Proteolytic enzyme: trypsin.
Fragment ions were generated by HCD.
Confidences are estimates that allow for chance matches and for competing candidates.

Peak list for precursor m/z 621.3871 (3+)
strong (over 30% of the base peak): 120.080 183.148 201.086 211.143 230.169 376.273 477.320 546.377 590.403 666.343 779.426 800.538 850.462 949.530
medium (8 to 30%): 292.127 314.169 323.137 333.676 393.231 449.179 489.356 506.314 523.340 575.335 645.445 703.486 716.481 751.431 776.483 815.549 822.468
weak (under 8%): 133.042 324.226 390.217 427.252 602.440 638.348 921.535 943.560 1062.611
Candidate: (+229.16)-YLC(+57.02)LAVLPLITK(+229.16) (very high, 99%)
Mods: a TMT 6/10/11-plex tag on the N-terminus, carbamidomethylation on C3 and a TMT 6/10/11-plex tag on K12; Formula: C83[13C]8H154N16[15N]2O20S; Calculated mass: 1861.1517 Da; Intensity explained: 67%; Cleavages seen: 11 of 11; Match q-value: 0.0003; Order not shown by the fragments: none
Fragment ions:
133.04	C(cam) immonium
183.15	int LP-CO
211.14	int LP
230.17	cleaved tag
324.23	int LPL
376.27	y1+
393.23	b1+
477.32	y2+
506.31	b2+
590.40	y3+
638.35	a3+
666.34	b3+
703.49	y4+
751.43	a4+
779.43	b4+
800.54	y5+
822.47	a5+
850.46	b5+
921.54	a6+
949.53	b6+
1062.61	b7+